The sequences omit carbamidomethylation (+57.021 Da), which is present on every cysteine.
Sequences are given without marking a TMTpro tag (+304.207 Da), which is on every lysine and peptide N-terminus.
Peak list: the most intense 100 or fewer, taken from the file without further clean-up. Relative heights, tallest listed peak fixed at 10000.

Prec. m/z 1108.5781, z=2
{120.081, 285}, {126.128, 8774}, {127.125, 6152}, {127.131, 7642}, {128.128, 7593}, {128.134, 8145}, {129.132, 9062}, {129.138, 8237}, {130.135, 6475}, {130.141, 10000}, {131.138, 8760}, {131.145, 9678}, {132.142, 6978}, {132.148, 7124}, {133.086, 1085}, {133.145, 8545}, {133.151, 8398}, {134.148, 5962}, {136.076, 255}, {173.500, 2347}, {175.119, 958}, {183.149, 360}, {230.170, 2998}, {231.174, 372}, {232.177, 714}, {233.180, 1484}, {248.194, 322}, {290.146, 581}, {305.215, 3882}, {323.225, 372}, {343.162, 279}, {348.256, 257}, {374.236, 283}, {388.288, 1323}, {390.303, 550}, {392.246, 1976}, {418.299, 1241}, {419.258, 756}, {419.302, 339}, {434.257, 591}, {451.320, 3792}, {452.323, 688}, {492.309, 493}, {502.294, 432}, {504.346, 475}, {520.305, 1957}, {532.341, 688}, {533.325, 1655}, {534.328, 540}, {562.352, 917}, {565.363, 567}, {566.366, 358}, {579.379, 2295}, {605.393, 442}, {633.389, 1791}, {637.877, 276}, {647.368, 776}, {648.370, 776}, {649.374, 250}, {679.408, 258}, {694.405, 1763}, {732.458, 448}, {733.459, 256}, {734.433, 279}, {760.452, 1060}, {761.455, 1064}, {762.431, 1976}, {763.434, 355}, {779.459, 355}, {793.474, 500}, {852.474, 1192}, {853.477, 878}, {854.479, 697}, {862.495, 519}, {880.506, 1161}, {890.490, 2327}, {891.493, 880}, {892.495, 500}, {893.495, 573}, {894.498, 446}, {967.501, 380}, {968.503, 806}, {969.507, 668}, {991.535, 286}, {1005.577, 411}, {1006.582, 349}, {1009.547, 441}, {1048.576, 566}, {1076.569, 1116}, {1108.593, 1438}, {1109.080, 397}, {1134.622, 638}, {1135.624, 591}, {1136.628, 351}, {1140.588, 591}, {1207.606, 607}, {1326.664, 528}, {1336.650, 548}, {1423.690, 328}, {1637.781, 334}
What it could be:
#1 SQLEQWMESVDQK (confident)
Modifications: only the fixed ones
Formula: C84[13C]14H156N20[15N]4O31S
Precursor error: -1.1 ppm
Share of listed intensity explained: 81%
Cleavages seen: 12 of 12
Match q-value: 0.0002
Protein: Spectrin repeat containing nuclear envelope protein 1 (Syne1, A0ABK0LEP2)
Species: Rattus norvegicus
Precursor neutral mass: 2215.142 Da
Order not fixed by the main ion series: none
Fragment annotation: 126.128 is reporter, 127.125 is reporter, 127.131 is reporter, 128.128 is reporter, 128.134 is reporter, 129.132 is reporter, 129.138 is reporter, 130.135 is reporter, 130.141 is reporter, 131.138 is reporter, 131.145 is reporter, 132.142 is reporter, 132.148 is reporter, 133.145 is reporter, 133.151 is reporter, 134.148 is reporter, 305.215 is cleaved tag, 343.162 is VDQ internal, 392.246 is b1, 451.320 is y1, 452.323 is y1 isotope, 492.309 is a2, 502.294 is b2-H2O, 520.305 is b2, 562.352 is y2-NH3, 579.379 is y2, 605.393 is a3, 633.389 is b3, 694.405 is y3, 734.433 is a4, 762.431 is b4, 763.434 is b4 isotope, 793.474 is y4, 862.495 is y5-H2O, 880.506 is y5, 890.490 is b5, 891.493 is b5 isotope, 892.495 is b5 2nd isotope, 991.535 is y6-H2O, 1009.547 is y6, 1048.576 is a6, 1076.569 is b6, 1140.588 is y7, 1207.606 is b7, 1326.664 is y8, 1336.650 is b8, 1423.690 is b9, 1637.781 is b11

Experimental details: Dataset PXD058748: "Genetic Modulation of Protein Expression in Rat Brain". The sample was prepared from Rattus norvegicus. Experimental condition: material: whole brain. The sample was digested using trypsin. Peptides were fragmented with HCD and the spectra were recorded on Orbitrap Fusion.